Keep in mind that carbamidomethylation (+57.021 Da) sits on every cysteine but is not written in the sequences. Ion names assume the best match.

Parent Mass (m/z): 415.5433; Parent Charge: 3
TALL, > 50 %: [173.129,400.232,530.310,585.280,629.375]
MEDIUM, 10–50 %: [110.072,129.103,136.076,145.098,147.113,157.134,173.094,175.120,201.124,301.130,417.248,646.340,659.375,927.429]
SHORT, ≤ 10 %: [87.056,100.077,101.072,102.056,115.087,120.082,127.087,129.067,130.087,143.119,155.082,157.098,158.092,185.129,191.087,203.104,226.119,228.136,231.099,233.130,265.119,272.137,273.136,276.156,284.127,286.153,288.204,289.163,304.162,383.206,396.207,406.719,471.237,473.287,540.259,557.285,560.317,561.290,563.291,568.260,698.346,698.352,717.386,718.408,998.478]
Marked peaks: 87.056 imm(N) | 101.072 imm(Q) | 110.072 imm(H) | 136.076 imm(Y) | 158.092 y1-NH3 | 175.120 y1 | 273.136 a2 | 286.153 y2-NH3 | 301.130 b2 | 383.206 y3-NH3 | 396.207 b3-H2O | 400.232 y3 | 471.237 b4 | 557.285 a5 | 563.291 y4 | 585.280 b5
Candidate: HYLGNPYPQR (almost certain)
Mods: none
Chemical formula: C57H81N17O15
Theoretical neutral mass: 1243.6098 Da
Cleavages seen: 6 of 9
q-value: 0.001
Source protein: Pyridoxamine 5'-phosphate oxidase (SRIMR7_10420, A0ABY3YYX6)
Residues whose order the peaks leave open: H1-Y2, L3-G4, P8-Q9

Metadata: Sample source (organism): Streptomyces rimosus subsp. rimosus. Multi-omics comparison of wild-type Streptomyces rimosus with a classical-mutagenesis oxytetracycline hyperproducer, and a derivative in which the oxytetracycline cluster was deleted, grown in mannitol minimal medium. Label-free proteomes were taken during the oxytetracycline production phase (24 h) in biological triplicates. The runs here are MaxQuant peak-list partitions that each contain spectra from all samples. Sample details: material: cells. enzyme=trypsin. Mass spectrometer used: Q Exactive HF. Multiply charged fragments may be listed at their singly charged m/z, since the data were charge-deconvoluted.